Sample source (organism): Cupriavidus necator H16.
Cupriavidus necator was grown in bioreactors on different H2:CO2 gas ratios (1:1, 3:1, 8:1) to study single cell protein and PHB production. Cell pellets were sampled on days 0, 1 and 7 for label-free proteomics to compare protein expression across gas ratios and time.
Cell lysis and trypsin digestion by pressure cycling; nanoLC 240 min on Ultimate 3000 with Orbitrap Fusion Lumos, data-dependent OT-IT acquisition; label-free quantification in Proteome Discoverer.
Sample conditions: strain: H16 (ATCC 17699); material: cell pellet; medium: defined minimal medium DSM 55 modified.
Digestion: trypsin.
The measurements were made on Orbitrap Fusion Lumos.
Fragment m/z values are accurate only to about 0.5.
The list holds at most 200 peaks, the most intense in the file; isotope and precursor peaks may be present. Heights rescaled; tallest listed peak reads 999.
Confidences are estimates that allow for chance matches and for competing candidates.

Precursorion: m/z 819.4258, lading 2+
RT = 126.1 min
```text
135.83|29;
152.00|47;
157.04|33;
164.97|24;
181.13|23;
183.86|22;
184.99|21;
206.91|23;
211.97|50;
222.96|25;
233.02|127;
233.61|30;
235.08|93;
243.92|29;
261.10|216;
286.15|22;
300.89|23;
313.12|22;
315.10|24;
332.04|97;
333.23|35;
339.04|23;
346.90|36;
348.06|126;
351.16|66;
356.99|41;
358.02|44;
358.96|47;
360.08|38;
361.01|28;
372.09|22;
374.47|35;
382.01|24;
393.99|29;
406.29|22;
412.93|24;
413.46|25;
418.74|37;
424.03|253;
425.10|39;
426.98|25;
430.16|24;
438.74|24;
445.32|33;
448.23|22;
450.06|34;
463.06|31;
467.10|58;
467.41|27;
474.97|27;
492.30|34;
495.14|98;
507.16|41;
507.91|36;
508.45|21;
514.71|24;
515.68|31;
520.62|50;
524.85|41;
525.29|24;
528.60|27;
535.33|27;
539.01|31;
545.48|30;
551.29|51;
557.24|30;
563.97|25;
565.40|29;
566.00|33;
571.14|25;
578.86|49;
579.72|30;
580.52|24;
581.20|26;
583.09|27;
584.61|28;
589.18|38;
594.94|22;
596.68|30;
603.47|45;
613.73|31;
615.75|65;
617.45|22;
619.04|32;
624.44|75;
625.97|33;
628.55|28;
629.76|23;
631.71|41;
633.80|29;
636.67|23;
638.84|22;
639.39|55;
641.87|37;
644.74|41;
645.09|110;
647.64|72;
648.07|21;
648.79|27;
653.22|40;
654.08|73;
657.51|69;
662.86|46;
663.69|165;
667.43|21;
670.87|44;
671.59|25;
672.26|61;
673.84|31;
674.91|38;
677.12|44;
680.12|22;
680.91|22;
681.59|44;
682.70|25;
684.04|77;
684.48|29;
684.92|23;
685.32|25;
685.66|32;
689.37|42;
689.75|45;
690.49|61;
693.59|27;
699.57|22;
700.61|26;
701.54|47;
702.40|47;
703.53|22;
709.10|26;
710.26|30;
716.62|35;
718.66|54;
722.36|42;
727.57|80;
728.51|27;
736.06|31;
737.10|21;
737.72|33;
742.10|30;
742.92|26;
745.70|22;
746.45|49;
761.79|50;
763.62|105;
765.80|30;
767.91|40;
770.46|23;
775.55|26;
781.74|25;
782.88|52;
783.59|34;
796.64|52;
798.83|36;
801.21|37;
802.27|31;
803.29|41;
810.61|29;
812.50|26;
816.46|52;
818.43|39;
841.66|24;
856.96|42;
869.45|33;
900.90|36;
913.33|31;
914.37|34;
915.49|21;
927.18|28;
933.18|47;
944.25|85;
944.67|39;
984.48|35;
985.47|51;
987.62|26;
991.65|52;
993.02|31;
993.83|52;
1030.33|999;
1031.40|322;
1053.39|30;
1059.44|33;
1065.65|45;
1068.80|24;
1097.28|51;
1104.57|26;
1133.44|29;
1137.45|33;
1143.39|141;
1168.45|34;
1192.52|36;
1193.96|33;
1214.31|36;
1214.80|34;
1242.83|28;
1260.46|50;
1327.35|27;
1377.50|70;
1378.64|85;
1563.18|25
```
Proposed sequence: FLYALPNFQNPTGR
Reliability: 99%
Elemental formula: C77H112N20O20; Precursor error: +0.5 ppm; Matched intensity: 26%; Bond coverage: 6 of 13; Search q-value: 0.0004; Protein's organism: Cupriavidus necator; Observed mass: 1636.837 Da
Identified fragments: 135.83 (imm. Y), 233.02 (a2), 261.10 (b2), 424.03 (b3), 425.10 (b3 isotope), 430.16 (y4), 495.14 (b4), 672.26 (y6), 1030.33 (y9), 1031.40 (y9 isotope), 1143.39 (y10), 1377.50 (y12), 1378.64 (a12)